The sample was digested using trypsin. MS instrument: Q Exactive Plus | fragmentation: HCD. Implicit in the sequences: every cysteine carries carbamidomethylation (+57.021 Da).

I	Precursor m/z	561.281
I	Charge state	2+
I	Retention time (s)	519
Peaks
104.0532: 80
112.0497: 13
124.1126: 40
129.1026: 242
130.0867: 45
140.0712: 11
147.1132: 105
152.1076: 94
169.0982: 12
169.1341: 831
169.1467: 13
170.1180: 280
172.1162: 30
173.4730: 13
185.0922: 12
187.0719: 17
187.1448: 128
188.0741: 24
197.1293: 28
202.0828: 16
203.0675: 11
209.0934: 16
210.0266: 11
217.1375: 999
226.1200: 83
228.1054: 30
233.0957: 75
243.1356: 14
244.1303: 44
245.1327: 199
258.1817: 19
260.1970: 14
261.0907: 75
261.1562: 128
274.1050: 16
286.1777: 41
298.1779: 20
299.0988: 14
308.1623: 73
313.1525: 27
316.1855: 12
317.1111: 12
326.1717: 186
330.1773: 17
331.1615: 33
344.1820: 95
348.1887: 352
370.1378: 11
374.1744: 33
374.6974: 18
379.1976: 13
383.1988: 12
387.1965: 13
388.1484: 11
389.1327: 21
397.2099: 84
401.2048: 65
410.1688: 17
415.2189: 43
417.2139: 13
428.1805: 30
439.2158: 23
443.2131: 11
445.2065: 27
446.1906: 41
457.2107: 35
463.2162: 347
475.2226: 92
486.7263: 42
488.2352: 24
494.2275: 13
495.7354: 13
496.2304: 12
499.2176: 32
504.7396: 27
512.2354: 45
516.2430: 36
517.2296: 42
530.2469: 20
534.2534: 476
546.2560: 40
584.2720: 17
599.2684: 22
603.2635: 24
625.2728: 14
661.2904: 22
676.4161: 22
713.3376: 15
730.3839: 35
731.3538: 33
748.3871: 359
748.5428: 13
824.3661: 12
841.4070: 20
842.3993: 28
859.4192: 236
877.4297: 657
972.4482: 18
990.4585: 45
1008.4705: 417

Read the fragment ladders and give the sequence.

The precursor ion (m/z 561.281, charge 2+) has a neutral mass of 1120.547 Da.

Start at 19.018 (water plus a proton) and follow the y series from the C-terminus:
y1 147.1132: +128.0954 = K
y2 261.1562: +114.0430 = N
y3 348.1887: +87.0325 = S
y4 463.2162: +115.0275 = D
y5 534.2534: +71.0372 = A
y? 748.3871: +214.1337 = a gap (could be L/I + T, in either order)
y? 877.4297: +129.0426 = E
y? 1008.4705: +131.0408 = M
Whole peptide (MH+) minus the last y ion: 113.08 = L/I

b-ion ladder, read starting at the N-terminus, from a single proton (1.007):
b2 245.1327: +244.1254 = a gap (could be F + P, or L/I + M, in either order)
b3 374.1744: +129.0417 = E

What the steps support is LME[214.1337]ADSNK; they leave the rest open. Each L may be isoleucine.

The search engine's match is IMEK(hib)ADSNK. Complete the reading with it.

K(hib) weighs 214.132, for the gap of 214.1337.
Total: 1120.543 Da calculated, 1120.547 Da from the precursor.

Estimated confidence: probable, 90%
Peak identities:
- immonium M, 104.05
- y1-H2O, 129.10
- y1-NH3, 130.09
- y1, 147.11
- int. AD, 187.07
- int. SN, 202.08
- int. DS, 203.07
- a2, 217.14
- int. ME-CO, 233.10
- y2-NH3, 244.13
- b2, 245.13
- int. K(hib)A-CO, 258.18
- int. ME, 261.09
- y2, 261.16
- int. ADS, 274.11
- int. K(hib)A, 286.18
- int. DSN-H2O, 299.10
- int. EK(hib)-CO, 316.19
- int. DSN, 317.11
- int. EK(hib)-H2O, 326.17
- b5(2+), 330.18
- y3-NH3, 331.16
- int. EK(hib), 344.18
- y3, 348.19
- b3, 374.17
- y6(2+), 374.70
- int. ADSN, 388.15
- int. EK(hib)A-H2O, 397.21
- int. K(hib)AD, 401.20
- int. EK(hib)A, 415.22
- y7(2+), 439.22
- y4-H2O, 445.21
- y4-NH3, 446.19
- int. MEK(hib)-H2O, 457.21
- y4, 463.22
- int. MEK(hib), 475.22
- int. K(hib)ADS, 488.24
- y8-H2O(2+), 495.74
- y8-NH3(2+), 496.23
- y8(2+), 504.74
- y5-H2O, 516.24
- y5-NH3, 517.23
- int. EK(hib)AD, 530.25
- y5, 534.25
- y6-NH3, 731.35
- y6, 748.39
- y7-H2O, 859.42
- y7, 877.43
- y8-H2O, 990.46
- y8, 1008.47